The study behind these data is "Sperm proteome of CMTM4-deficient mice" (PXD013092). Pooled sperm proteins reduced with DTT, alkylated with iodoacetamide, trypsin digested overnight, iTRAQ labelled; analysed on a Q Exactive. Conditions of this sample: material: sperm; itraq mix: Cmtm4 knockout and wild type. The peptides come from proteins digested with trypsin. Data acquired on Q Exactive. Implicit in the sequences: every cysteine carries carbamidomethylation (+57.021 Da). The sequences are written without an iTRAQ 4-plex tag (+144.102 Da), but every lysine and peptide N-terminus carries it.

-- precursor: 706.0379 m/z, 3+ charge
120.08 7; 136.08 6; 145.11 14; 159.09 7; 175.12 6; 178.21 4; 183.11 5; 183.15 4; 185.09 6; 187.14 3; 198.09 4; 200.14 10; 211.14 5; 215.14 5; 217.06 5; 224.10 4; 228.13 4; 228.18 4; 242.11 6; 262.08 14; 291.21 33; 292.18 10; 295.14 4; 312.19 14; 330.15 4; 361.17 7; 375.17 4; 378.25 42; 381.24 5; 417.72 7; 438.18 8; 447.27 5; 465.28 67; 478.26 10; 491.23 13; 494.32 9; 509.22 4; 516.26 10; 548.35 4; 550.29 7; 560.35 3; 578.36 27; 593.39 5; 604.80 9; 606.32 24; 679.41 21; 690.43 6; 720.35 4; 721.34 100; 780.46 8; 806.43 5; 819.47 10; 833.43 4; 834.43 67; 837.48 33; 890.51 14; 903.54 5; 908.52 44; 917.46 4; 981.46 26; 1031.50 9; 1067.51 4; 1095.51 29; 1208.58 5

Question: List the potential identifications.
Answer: FWQDLM(+15.99)NIAGTTLSSK
Conf.: very strong
Not ruled out: n/a

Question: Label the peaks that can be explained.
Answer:
  120.08 immonium F
  145.11 cleaved tag
  159.09 immonium W
  187.14 int(TL-CO)
  200.14 int(NI-CO)
  215.14 int(TL)
  228.13 int(NI)
  262.08 int(M(+15.99)N)
  291.21 y1
  292.18 b1
  375.17 int(LM(+15.99)N)
  378.25 y2
  447.27 y3-H2O
  465.28 y3
  478.26 b2
  560.35 y4-H2O
  578.36 y4
  606.32 b3
  679.41 y5
  721.34 b4
  780.46 y6
  806.43 a5
  819.47 y7-H2O
  834.43 b5
  837.48 y7
  890.51 y8-H2O
  908.52 y8
  917.46 b6-CH4SO
  981.46 b6
  1031.50 b7-CH4SO
  1067.51 a7
  1095.51 b7
  1208.58 b8

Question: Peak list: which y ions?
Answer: y1, y2, y3, y4, y5, y6, y7 and y8.

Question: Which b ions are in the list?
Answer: b1, b2, b3, b4, b5, b6, b7 and b8.

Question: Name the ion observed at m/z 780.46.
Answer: At m/z 780.46 the ion is y6, which denotes the last 6 residues (TTLSSK), charge 1+.